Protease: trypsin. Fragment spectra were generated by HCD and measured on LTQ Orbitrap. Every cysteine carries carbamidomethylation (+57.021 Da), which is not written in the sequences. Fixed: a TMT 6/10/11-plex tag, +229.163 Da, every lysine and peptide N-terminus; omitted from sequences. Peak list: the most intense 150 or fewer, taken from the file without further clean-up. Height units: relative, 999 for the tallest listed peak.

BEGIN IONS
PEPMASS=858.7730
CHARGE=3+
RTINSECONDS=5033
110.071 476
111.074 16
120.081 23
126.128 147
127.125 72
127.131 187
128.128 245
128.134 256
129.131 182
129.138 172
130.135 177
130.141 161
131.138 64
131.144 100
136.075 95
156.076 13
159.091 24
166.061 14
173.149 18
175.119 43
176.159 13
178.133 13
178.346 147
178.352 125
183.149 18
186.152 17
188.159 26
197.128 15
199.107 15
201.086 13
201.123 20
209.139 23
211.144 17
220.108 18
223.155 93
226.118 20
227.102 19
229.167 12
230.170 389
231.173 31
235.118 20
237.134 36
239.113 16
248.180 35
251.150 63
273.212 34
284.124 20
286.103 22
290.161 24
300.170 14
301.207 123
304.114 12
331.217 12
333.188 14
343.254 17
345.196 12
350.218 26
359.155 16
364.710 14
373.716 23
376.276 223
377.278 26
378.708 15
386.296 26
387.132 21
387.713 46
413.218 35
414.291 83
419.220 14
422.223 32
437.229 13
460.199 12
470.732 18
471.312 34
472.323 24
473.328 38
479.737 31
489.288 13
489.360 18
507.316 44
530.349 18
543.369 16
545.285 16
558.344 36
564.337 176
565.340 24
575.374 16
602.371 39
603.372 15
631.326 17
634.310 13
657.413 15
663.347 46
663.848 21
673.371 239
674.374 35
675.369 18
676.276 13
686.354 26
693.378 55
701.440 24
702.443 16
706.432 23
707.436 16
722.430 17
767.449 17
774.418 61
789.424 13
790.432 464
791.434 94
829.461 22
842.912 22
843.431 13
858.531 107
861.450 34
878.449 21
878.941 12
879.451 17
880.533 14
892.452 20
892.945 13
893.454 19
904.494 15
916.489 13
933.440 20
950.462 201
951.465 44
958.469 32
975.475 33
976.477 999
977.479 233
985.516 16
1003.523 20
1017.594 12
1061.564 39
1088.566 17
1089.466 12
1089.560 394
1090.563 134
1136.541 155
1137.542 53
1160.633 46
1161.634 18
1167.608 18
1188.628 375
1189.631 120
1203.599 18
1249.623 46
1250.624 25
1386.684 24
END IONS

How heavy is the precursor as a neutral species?
2573.297 Da; that is (m/z − 1.00728) times 3.

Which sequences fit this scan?
AIGSDTSDIVHIWCPEGMK [almost certain]

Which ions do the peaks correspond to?
- imm. H, 110.07
- imm. H isotope, 111.07
- reporter ion, 126.13
- reporter ion, 127.13
- reporter ion, 127.13
- reporter ion, 128.13
- reporter ion, 128.13
- reporter ion, 129.13
- reporter ion, 129.14
- reporter ion, 130.14
- reporter ion, 130.14
- reporter ion, 131.14
- reporter ion, 131.14
- imm. W, 159.09
- internal PE-CO, 199.11
- internal VH-CO, 209.14
- internal HI-CO, 223.16
- internal PE, 227.10
- whole tag, 230.17
- whole tag isotope, 231.17
- internal VH, 237.13
- internal HI, 251.15
- a1, 273.21
- internal PEG, 284.12
- internal SDT-H2O, 286.10
- internal IW, 300.17
- b1, 301.21
- internal SDT, 304.11
- internal IVH, 350.22
- y1, 376.28
- y1 isotope, 377.28
- a2, 386.30
- internal CPE, 387.13
- b2, 414.29
- internal HIW, 437.23
- internal IWC, 460.20
- b3, 471.31
- y2, 507.32
- a4, 530.35
- b4, 558.34
- y3, 564.34
- y3 isotope, 565.34
- b11^2+, 663.35
- b11^2+ isotope, 663.85
- b5, 673.37
- b5 isotope, 674.37
- y4-H2O, 675.37
- y4, 693.38
- b6, 774.42
- y5, 790.43
- y5 isotope, 791.43
- b7-H2O, 843.43
- b7, 861.45
- y6-NH3, 933.44
- y6, 950.46
- y6 isotope, 951.47
- b8-H2O, 958.47
- b8, 976.48
- b8 isotope, 977.48
- a9, 1061.56
- b9, 1089.56
- b9 isotope, 1090.56
- y7, 1136.54
- y7 isotope, 1137.54
- a10, 1160.63
- a10 isotope, 1161.63
- b10, 1188.63
- b10 isotope, 1189.63
- y8, 1249.62
- y8 isotope, 1250.62
- y9, 1386.68